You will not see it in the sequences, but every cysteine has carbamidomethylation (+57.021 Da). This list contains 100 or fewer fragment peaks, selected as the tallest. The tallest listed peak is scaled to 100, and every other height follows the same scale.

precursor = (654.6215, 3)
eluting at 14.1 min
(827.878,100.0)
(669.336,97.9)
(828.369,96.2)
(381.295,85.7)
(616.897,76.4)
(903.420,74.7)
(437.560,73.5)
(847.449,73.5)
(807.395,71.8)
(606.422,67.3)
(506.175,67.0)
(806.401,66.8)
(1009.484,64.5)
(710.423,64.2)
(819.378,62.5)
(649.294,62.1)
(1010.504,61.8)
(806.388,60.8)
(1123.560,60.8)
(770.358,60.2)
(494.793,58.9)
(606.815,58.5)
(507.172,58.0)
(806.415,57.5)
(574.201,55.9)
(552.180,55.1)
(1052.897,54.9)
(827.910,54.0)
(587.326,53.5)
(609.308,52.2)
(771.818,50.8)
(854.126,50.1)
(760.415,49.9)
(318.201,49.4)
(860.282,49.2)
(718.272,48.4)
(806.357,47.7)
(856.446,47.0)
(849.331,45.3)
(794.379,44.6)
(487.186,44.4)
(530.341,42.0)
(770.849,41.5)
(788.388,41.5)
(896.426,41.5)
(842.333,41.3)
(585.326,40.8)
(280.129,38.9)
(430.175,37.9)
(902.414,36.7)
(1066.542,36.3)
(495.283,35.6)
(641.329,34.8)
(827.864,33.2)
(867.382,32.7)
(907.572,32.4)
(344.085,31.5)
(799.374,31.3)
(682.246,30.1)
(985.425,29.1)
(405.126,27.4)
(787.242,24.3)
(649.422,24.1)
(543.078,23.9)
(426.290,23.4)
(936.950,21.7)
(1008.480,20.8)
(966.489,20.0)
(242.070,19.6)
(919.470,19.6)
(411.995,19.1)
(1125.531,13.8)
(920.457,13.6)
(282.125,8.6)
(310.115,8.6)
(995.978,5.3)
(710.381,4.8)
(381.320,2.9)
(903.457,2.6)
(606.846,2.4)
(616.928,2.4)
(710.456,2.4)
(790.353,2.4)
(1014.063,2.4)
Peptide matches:
#1 CFDEEASGFIHEDHLR (99%)
Modifications: only the fixed ones | Theoretical neutral mass: 1960.8374 Da | Explained intensity: 19% | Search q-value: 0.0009 | Protein match: Myosin regulatory light polypeptide 9 (Myl9, Q9CQ19) | Neutral mass: 1960.843 Da | Peptide ends: one end was not made by the enzyme | Stretches of unproven order: C1-F2, A6-S7, E12-R16
Identified fragments:
y(5)+ 669.336
y(6)+ 806.388
y(7)+ 919.470
y(8)+ 1066.542
y(9)+ 1123.560
y(11)++ 641.329
y(13)++ 770.358
y(14)++ 827.878
b(4)+ 552.180
y(6)-H2O+ 788.388
y(14)-NH3++ 819.378
b(3)-H2O+ 405.126

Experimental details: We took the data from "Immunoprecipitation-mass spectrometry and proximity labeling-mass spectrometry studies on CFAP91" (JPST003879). This one is from Mus musculus. The study asks which proteins interact with or lie close to the radial spoke 3 protein CFAP91 in mouse testis and sperm. Testis lysates from wild-type mice and from Cfap91 knockout mice rescued with a CFAP91-BioID2-3xFLAG transgene were immunoprecipitated with anti-FLAG. Sperm from the same genotypes were biotin-labelled and streptavidin pull-downs were analysed by LC-MS/MS. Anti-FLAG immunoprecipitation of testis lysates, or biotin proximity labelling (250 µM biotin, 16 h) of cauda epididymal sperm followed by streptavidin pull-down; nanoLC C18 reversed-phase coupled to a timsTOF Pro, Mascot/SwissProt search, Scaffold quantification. Conditions of this sample: method: nanoLC-MS/MS, timsTOF Pro. The proteins had been digested by trypsin.